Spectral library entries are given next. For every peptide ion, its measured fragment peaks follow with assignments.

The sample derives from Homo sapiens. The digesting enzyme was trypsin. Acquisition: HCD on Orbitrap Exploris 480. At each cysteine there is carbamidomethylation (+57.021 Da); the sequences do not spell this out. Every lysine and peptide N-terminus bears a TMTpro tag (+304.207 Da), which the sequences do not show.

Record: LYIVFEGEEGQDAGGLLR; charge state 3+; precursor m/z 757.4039
-----
110.071 <293>
120.081 <1000> (immonium F)
136.076 <245> (immonium Y)
159.076 <56> (int EG-CO)
159.092 <103>
169.061 <58> (int EG-H2O)
175.119 <315> (y1)
186.087 <47> (int GQ)
187.071 <94> (int EG)
230.170 <161>
241.082 <49>
249.124 <77> (int FE-CO)
271.177 <71> (y2-NH3)
277.118 <129> (int FE)
288.204 <80> (y2)
298.104 <49>
305.215 <123> (cleaved tag)
323.225 <60>
334.140 <47> (int FEG)
390.304 <61> (a1)
403.212 <54>
418.299 <283> (b1)
451.320 <180>
515.330 <134> (y5)
522.358 <52>
529.306 <75>
581.362 <488> (b2)
586.367 <274> (y6)
666.451 <84> (a3)
694.446 <624> (b3)
701.395 <150> (y7)
718.406 <237>
729.390 <181>
793.515 <487> (b4)
829.453 <62> (y8)
831.490 <104>
886.474 <267> (y9)
940.584 <50> (b5)
1015.518 <104> (y10)
1201.581 <117> (y12)
-----
Assignment confidence: near certain, 99%

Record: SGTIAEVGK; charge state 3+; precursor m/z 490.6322
-----
173.092 <70> (int AE-CO)
183.113 <80>
189.087 <69>
201.087 <178> (int AE)
201.123 <59>
230.170 <268>
305.214 <201> (cleaved tag)
323.198 <50>
364.251 <63> (a1)
374.235 <67>
376.251 <209>
388.288 <49>
391.243 <52>
392.246 <656> (b1)
445.273 <126>
449.268 <84> (b2)
451.320 <514> (y1)
462.299 <61>
463.283 <216>
463.320 <156>
480.310 <135>
506.289 <75>
508.341 <1000> (y2)
522.320 <116> (a3)
532.305 <260> (b3-H2O)
550.315 <840> (b3)
563.346 <170>
573.331 <118>
580.362 <126>
591.342 <843>
607.409 <193> (y3)
635.404 <127> (a4)
645.390 <67> (b4-H2O)
663.399 <532> (b4)
667.394 <389>
676.431 <114>
704.426 <337>
734.436 <341> (b5)
736.451 <54> (y4)
863.479 <207> (b6)
-----
Assignment confidence: near certain, 99%

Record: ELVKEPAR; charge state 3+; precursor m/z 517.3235
-----
110.071 <124>
112.087 <94> (immonium R-NH3)
158.093 <90> (y1-NH3)
168.077 <66>
175.119 <610> (y1)
230.170 <269>
262.151 <153>
305.215 <228> (cleaved tag)
314.131 <91>
326.182 <178> (y3-NH3)
343.209 <597> (y3)
381.151 <82>
388.288 <119>
390.303 <118>
418.298 <467>
434.257 <204> (b1)
451.320 <262>
480.220 <177>
539.860 <184> (b4++)
547.341 <163> (b2)
562.354 <114>
604.381 <114> (b5++)
627.256 <147>
646.408 <100> (b3)
689.411 <78>
689.910 <90>
696.919 <177>
697.420 <348>
697.922 <859>
962.589 <65>
1052.640 <93>
1221.691 <80>
1222.697 <213>
1235.703 <300>
1237.710 <295>
1239.721 <1000>
1241.720 <566>
1265.702 <88>
1267.713 <148>
1268.722 <175>
-----
Assignment confidence: near certain, 99%